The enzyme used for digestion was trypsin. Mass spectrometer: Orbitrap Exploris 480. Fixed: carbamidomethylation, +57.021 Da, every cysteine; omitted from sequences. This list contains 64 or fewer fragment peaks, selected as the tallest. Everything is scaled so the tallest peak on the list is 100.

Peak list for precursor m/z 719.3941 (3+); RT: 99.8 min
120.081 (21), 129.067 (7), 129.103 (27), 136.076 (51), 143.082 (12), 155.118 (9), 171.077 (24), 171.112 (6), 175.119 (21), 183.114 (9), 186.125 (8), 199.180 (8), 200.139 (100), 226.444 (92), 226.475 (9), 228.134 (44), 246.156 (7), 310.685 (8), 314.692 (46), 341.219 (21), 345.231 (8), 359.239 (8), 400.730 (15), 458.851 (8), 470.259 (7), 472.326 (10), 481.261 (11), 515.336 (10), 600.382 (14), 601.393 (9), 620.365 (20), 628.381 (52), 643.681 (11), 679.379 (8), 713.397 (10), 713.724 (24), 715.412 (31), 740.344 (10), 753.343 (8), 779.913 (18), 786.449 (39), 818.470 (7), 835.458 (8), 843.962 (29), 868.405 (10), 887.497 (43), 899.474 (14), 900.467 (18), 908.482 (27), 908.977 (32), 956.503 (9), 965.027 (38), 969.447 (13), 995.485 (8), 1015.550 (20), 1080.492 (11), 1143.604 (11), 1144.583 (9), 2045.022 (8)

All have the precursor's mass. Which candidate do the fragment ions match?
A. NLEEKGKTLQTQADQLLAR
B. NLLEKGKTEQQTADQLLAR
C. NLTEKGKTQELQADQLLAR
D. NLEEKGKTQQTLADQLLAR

The answer is B, NLLEKGKTEQQTADQLLAR.

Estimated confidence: 99%
Assignments: y1 175.119; int(KG) 186.125; a2 200.139; b2 228.134; y2 246.156; b3 341.219; y3 359.239; b4 470.259; y4 472.326; y5 600.382; y17 3+ 643.681; precursor-H2O 3+ 713.397; precursor-NH3 3+ 713.724; y6 715.412; y14 2+ 779.913; y7 786.449; y15-NH3 2+ 835.458; y15 2+ 843.962; y8 887.497; b16 2+ 899.474; y16 2+ 908.482; y16 2+ isotope 908.977; y17-NH3 2+ 956.503; y17 2+ 965.027; y9 1015.550; y10 1143.604